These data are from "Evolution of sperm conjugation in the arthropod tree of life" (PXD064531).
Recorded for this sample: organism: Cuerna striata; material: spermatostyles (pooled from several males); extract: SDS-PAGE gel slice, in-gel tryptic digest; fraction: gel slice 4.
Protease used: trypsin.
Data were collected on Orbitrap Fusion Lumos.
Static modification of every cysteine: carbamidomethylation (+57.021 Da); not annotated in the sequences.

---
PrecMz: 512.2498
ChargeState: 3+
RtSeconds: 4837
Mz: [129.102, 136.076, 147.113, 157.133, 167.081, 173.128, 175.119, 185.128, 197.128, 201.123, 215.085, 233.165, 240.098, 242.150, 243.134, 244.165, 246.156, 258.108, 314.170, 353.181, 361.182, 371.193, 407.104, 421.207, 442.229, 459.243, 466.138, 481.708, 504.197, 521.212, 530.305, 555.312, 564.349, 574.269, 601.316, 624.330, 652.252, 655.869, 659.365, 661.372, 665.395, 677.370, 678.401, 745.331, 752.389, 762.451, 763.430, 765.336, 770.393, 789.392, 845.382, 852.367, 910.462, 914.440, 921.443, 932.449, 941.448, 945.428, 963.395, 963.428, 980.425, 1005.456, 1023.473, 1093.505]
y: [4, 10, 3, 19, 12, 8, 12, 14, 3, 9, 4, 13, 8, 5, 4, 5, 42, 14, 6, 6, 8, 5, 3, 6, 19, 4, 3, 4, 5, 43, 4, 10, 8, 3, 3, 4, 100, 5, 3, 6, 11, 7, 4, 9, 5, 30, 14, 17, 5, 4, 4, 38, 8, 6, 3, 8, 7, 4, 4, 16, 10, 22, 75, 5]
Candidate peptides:
1) ALEQIQSIMCDAR 0.99
Molecular formula: C62H107N19O22S2
Theoretical neutral mass: 1533.7279 Da
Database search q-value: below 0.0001
Precursor neutral mass: 1533.728 Da
Residues whose order the peaks leave open: A1-L2
Peak annotations:
mz,ion
175.119,y(1)+
246.156,y(2)+
361.182,y(3)+
521.212,y(4)+
652.252,y(5)+
765.336,y(6)+
852.367,y(7)+
980.425,y(8)+
1093.505,y(9)+
185.128,b(2)+
314.170,b(3)+
442.229,b(4)+
555.312,b(5)+
963.395,y(8)-NH3+
481.708,y(8)-H2O++
752.389,b(7)-H2O+
157.133,a(2)+
173.128,int(SI-CO)
201.123,int(SI)
240.098,int(EQ-H2O)
242.150,int(QI)
243.134,int(LE)
258.108,int(EQ)
353.181,int(LEQ-H2O)
371.193,int(LEQ)
407.104,int(MCD)